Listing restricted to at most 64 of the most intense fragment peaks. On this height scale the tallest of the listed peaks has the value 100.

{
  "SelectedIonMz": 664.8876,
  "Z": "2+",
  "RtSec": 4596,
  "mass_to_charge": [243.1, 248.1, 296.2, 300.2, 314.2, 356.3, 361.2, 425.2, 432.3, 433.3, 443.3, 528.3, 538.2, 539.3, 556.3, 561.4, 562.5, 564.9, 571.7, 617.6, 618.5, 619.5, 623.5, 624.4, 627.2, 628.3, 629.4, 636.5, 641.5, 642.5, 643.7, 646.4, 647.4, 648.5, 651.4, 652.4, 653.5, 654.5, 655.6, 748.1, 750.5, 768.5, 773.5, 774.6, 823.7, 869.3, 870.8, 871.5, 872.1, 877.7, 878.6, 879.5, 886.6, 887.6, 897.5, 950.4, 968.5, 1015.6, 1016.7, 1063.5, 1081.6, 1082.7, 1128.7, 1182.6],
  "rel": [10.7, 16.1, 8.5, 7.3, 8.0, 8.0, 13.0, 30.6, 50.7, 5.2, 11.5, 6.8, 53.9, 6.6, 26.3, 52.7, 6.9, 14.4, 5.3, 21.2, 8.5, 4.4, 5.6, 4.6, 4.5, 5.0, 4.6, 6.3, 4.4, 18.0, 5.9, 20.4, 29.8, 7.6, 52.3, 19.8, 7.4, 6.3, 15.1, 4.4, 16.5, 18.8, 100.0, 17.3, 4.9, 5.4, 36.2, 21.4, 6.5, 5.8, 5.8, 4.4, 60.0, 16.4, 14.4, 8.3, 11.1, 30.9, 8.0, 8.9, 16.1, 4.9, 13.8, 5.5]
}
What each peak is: y2 (248.1) | y3 (361.2) | y4 (432.3) | y5 (561.4) | y7 (773.5) | y8 (886.6) | y9 (1015.6) | y10 (1128.7) | y10^2+ (564.9) | b3 (314.2) | b4 (443.3) | b5 (556.3) | b7 (768.5) | b8 (897.5) | b9 (968.5) | b10 (1081.6) | b3-H2O (296.2) | b4-H2O (425.2) | b5-H2O (538.2) | b6-H2O (651.4) | b7-H2O (750.5) | a5 (528.3) | y4 13C (433.3) | y5 13C (562.5) | b6-H2O 13C (652.4) | y7 13C (774.6) | y8 13C (887.6) | y9 13C (1016.7) | b10 13C (1082.7)
Top candidate: EALELIVEAITK (confidence 99%)
Modified residues: none | Share of listed intensity explained: 68% | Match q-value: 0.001 | Species: Clostridioides difficile | Observed mass: 1327.761 Da | Stretches of unproven order: E1-A2, I6-V7, T11-K12

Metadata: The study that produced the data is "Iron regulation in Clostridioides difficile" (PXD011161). The sample was sourced from Clostridioides difficile 050-P50-2011. Sample details: material: cells (cytoplasmic proteome); genotype: wild type; treatment: low iron; dose: 0.2 µM iron; time: exponential growth phase; medium: Clostridium difficile minimal medium (CDMM). The protease used was trypsin. Mass spectrometer: LTQ Orbitrap Elite. Fragmentation method: CID. Expect fragment mass errors of up to 0.5 m/z.